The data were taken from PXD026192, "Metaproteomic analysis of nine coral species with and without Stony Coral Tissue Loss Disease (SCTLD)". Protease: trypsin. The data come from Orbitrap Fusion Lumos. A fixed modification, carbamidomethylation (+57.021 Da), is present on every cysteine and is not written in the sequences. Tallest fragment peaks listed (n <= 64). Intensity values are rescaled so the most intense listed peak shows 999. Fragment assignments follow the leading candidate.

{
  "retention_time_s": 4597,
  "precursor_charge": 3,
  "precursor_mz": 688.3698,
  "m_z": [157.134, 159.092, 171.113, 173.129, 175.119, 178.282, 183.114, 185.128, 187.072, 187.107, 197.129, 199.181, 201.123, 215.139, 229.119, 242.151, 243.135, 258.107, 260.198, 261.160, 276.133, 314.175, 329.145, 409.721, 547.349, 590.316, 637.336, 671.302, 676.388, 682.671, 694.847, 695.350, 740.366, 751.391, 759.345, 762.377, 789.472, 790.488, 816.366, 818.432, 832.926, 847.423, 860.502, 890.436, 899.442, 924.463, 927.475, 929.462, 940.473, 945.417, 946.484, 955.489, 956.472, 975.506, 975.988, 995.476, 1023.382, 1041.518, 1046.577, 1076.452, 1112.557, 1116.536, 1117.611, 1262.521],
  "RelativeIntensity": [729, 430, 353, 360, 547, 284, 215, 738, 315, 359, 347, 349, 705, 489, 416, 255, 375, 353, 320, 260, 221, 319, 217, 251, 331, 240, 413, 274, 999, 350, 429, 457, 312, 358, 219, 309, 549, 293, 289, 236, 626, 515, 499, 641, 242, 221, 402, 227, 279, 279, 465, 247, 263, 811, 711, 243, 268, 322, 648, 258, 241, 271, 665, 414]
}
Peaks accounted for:
ion	m/z
a2+	157.134
b2+	185.128
VAA internal	242.151
AAD internal	258.107
y2+	260.198
b3+	314.175
AADA internal	329.145
y5+	547.349
b5+	590.316
y6+	676.388
y7+	789.472
b7+	847.423
y8+	860.502
b8-NH3+	929.462
b8+	946.484
y10+	1046.577
y11+	1117.611
Rank 1: ALEIYEQVAADAIESSLLK (almost certain)
Share of listed intensity explained: 32%
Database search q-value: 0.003
Measured neutral mass: 2062.088 Da
Order not fixed by the main ion series: A1-L2, I4-Y5, E6-Q7, A10-D11, S15-L17, L18-K19